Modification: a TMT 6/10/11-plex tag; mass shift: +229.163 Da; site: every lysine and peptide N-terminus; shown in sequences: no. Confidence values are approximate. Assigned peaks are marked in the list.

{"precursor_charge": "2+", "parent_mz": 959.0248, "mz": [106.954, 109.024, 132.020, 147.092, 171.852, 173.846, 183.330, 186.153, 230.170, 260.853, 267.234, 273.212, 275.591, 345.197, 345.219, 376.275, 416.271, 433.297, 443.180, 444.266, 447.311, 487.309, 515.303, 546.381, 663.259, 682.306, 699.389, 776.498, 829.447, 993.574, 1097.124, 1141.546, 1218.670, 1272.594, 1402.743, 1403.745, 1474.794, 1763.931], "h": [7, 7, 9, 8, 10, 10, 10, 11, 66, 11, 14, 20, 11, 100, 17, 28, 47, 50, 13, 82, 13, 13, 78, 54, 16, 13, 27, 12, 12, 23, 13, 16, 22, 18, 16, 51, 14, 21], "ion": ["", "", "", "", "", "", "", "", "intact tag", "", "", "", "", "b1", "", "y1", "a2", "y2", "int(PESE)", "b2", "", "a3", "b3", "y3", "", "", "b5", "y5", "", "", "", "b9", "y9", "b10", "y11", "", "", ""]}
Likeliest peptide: DVAPSPESEMVLGK
Probability: 0.99
Mods: only the fixed ones
Chemical formula: C78[13C]8H143N17[15N]2O27S
Calculated monoisotopic mass: 1916.0331 Da
Precursor error: +1.0 ppm
Intensity explained: 67%
Cleavages seen: 9 of 13
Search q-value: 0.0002
Source protein: Microtubule-associated protein (MAP4, A0A8C0P3H4)
Measured neutral mass: 1916.035 Da
Residues the ladder does not order: P4-S5, P6-E9

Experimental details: The sample derives from Canis lupus familiaris. Sample conditions: strain: MDCK-II. Proteolysis was carried out with trypsin. The spectra were recorded on Orbitrap Fusion Lumos.